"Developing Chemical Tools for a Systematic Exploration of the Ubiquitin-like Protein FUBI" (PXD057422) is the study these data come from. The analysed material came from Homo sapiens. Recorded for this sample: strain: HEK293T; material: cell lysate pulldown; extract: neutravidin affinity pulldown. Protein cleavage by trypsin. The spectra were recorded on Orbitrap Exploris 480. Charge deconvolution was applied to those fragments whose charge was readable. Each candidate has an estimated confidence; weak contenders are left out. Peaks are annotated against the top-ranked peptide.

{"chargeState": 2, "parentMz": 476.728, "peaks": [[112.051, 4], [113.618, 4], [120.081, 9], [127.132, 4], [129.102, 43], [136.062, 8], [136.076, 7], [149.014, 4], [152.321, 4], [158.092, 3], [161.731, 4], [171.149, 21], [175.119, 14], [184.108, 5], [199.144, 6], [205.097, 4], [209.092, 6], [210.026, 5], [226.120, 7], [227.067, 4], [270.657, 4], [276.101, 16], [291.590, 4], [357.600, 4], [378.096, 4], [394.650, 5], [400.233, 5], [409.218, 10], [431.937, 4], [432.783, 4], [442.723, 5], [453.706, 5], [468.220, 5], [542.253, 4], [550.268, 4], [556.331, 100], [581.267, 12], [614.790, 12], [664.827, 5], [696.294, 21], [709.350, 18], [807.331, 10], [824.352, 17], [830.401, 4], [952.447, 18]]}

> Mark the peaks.
120.081 (F immonium); 158.092 (y1-17); 175.119 (y1); 409.218 (y3); 581.267 (y5); 696.294 (y6); 807.331 (y7-17); 824.352 (y7); 952.447 (precursor)

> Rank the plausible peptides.
- KQDGDSFR 99%

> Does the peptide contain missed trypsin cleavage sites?
Cleavage did not occur after K1; the total is 1.